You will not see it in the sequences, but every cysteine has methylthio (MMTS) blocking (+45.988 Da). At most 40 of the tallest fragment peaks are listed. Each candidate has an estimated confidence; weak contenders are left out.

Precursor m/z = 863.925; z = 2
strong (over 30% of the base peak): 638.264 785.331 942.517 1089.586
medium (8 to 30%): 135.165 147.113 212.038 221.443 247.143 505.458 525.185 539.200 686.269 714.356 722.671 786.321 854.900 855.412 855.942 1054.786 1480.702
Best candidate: VFCELFPEVVEEIK - good
Molecular formula: C80H123N15O23S2; Monoisotopic mass: 1725.8358 Da; Intensity explained: 71%; Cleavages seen: 5 of 13; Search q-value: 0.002; Protein's organism: Homo sapiens; Precursor neutral mass: 1725.835 Da
Labelled peaks: y1 147.113 | y8 942.517 | y9 1089.586 | y12 1480.702 | b2 247.143 | b4 525.185 | b5 638.264 | b6 785.331 | precursor-NH3++ 855.412 | int FCEL 539.200

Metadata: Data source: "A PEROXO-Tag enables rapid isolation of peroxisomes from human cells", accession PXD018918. The biological source of the sample is Homo sapiens. Recorded for this sample: strain: HEK293T; material: whole-cell lysate; extract: none (whole-cell digest); pool: Control-PEROXO and HA-PEROXO cells combined, high pH fractionated. The protease used was trypsin. The experiment used Q Exactive HF-X as its mass spectrometer.